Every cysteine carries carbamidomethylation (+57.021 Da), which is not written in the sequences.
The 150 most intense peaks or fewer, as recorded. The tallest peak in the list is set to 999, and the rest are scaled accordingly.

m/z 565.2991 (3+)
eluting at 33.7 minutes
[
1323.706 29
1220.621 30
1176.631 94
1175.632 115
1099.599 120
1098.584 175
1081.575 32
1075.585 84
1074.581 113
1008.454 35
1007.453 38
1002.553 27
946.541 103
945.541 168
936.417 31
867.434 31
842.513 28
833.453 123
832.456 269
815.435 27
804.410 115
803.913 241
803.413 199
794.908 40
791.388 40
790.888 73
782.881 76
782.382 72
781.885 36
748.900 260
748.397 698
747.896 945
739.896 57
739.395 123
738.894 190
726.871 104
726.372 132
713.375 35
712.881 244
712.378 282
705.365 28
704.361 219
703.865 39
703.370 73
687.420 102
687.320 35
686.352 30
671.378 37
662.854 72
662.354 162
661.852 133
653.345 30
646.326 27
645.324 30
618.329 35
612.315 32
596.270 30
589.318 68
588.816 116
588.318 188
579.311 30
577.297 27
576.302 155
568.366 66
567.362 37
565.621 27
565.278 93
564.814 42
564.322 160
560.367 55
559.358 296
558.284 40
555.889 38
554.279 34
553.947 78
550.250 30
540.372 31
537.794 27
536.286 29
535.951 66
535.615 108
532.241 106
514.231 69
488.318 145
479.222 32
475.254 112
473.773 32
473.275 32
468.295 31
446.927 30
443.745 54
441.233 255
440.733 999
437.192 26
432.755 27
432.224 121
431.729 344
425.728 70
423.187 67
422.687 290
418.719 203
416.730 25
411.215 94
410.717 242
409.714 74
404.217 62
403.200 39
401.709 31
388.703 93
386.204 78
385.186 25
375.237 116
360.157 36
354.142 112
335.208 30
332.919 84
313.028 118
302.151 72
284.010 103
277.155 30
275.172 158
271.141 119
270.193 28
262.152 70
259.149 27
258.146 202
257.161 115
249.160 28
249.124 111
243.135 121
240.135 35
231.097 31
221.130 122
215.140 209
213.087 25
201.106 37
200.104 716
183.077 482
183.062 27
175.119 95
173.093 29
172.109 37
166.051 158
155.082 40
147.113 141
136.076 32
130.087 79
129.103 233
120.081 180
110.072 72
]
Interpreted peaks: 147.113 (y1 +K) | 275.172 (y2 +Q) | 404.217 (y3 +E) | 475.254 (y4 +A) | 576.302 (y5 +T) | 704.361 (y6 +Q) | 832.456 (y7 +K) | 416.730 (y7^2) | 945.541 (y8 +I) | 473.275 (y8^2) | 1074.581 (y9 +E) | 537.794 (y9^2) | 1175.632 (y10 +T) | 588.318 (y10^2) | 661.852 (y11^2 +F) | 712.378 (y12^2 +T) | 747.896 (y13^2 +A) | 200.104 (b2 +AQ) | 271.141 (b3 +A) | 129.103 (y1-H2O) | 130.087 (y1-NH3) | 257.161 (y2-H2O) | 258.146 (y2-NH3) | 386.204 (y3-H2O) | 686.352 (y6-H2O) | 815.435 (y7-NH3) | 579.311 (y10-H2O^2) | 653.345 (y11-NH3^2) | 703.370 (y12-H2O^2) | 738.894 (y13-H2O^2) | 803.413 (y14-NH3^2) | 183.077 (b2-NH3) | 172.109 (a2) | 155.082 (int. AT-H2O) | 173.093 (int. AT) | 213.087 (int. TE-H2O) | 215.140 (int. EI-CO) | 221.130 (int. TF-CO) | 231.097 (int. TE) | 243.135 (int. EI) | 249.124 (int. TF) | 120.081 (immonium F) | 201.106 (b2+i) | 259.149 (y2-NH3+i) | 473.773 (y8^2+i) | 588.816 (y10^2+i) | 589.318 (y10^2+2i) | 662.354 (y11^2+i) | 662.854 (y11^2+2i) | 705.365 (y6+i) | 712.881 (y12^2+i) | 739.395 (y13-H2O^2+i) | 739.896 (y13-H2O^2+2i) | 748.397 (y13^2+i) | 748.900 (y13^2+2i) | 803.913 (y14-NH3^2+i) | 804.410 (y14-NH3^2+2i) | 833.453 (y7+i) | 946.541 (y8+i) | 1075.585 (y9+i) | 1176.631 (y10+i)
Candidate: AQATFTEIKQTAEQK, 99%
Modified residues: none; Elemental formula: C73H120N20O26; Precursor mass error: +4.2 ppm; Share of listed intensity explained: 55%; Protein: Complexin-4 (CPLX4, Q7Z7G2); Location: 142-156; Precursor neutral mass: 1692.875 Da

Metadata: Derived from Homo sapiens. The protein sample was treated with trypsin for digestion. Precursors were fragmented using HCD.